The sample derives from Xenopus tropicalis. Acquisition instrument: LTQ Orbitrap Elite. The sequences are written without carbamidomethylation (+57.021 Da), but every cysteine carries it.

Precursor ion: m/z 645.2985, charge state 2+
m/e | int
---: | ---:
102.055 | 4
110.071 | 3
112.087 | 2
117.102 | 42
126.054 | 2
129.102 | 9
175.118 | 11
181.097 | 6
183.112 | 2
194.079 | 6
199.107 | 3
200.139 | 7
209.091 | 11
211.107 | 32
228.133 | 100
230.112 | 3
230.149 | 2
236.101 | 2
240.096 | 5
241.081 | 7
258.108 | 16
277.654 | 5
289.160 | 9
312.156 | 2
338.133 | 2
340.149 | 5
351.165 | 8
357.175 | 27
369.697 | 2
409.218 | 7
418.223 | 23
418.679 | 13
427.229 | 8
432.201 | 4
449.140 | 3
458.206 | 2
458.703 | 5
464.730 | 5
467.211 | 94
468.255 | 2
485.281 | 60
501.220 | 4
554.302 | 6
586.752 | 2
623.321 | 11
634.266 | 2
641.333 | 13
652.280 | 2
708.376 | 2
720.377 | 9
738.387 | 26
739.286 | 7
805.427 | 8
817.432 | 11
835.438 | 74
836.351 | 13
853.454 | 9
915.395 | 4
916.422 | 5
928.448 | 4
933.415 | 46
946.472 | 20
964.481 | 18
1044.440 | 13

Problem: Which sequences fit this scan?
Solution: {"VQEPPSS(ph)PVNR": "99%"}

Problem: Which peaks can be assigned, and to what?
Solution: 102.055 imm(E); 112.087 imm(R-NH3); 175.118 y1; 200.139 a2; 211.107 b2-NH3; 228.133 b2; 230.112 int(QE-CO); 240.096 int(QE-H2O); 258.108 int(QE); 277.654 y5-H3PO4 2+; 289.160 y2; 340.149 b3-NH3; 357.175 b3; 369.697 y7-H3PO4 2+; 418.223 y8-H3PO4 2+; 449.140 int(PPSS(ph)); 458.206 y8-H2O 2+; 467.211 y8 2+; 468.255 y4-NH3; 485.281 y4; 554.302 y5-H3PO4; 586.752 y10-H2O 2+; 634.266 y5-H2O; 641.333 y6-H3PO4; 652.280 y5; 738.387 y7-H3PO4; 835.438 y8-H3PO4; 933.415 y8; 964.481 y9-H3PO4; 1044.440 y9-H2O

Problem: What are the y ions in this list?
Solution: y1, y2, y4, y5 and y8.